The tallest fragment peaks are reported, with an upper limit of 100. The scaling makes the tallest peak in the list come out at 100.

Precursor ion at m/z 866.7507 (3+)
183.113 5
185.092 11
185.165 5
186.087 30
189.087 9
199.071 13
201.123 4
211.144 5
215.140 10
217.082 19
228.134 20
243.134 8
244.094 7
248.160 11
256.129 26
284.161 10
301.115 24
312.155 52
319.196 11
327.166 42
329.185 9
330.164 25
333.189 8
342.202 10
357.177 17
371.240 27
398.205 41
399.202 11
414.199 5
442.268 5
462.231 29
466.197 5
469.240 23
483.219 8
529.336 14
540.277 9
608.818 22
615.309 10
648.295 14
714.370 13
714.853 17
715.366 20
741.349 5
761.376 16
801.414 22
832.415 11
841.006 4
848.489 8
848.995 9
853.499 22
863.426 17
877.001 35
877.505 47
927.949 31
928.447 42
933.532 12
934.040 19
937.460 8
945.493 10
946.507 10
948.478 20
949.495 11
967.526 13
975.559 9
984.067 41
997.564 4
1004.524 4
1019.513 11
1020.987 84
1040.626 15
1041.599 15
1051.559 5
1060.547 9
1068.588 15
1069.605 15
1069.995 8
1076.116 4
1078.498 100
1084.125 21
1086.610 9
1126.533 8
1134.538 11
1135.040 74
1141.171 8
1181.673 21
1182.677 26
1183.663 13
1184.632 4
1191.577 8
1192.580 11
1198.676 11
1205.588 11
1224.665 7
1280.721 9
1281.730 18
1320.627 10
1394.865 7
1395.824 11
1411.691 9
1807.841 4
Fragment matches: 333.19 (y3 +ASR), 462.23 (y4 +E), 648.30 (y6 +AD), 761.38 (y7 +L), 832.42 (y8 +A), 945.49 (y9 +L), 608.82 (y11++ +RD), 714.85 (y13++ +PD), 863.43 (y16++ +D[Dehydrated]SL), 927.95 (y17++ +E), 1020.99 (y18++ +W), 1078.50 (y19++ +D), 1135.04 (y20++ +L), 1191.58 (y21++ +I), 217.08 (b2 +DT), 330.16 (b3 +I), 1411.69 (y13-NH3), 1070.00 (y19-NH3++), 1126.53 (y20-NH3++), 199.07 (b2-H2O), 312.16 (b3-H2O), 189.09 (a2), 342.20 (internal ILD), 928.45 (y17++ isotope)
Candidate: DTILDWED[Dehydrated]SLPDRDLALADEASR, 70%; alternatively DTILDWEDS[Dehydrated]LPDRDLALADEASR, 15%
The doubt is over which residue is modified.
Protein match: NAD-dependent protein deacylase sirtuin-6 (SIRT6, Q8N6T7); Location: 183-205

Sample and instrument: organism=Homo sapiens. Sample details: strain: HEK293T; material: cells; treatment: paclitaxel (mitotic arrest); time: mitosis; medium: DMEM with 10% fetal bovine serum; extract: anti-FLAG immunoprecipitation, in-gel digest. Digested with trypsin. Instrument: Q Exactive HF, HCD.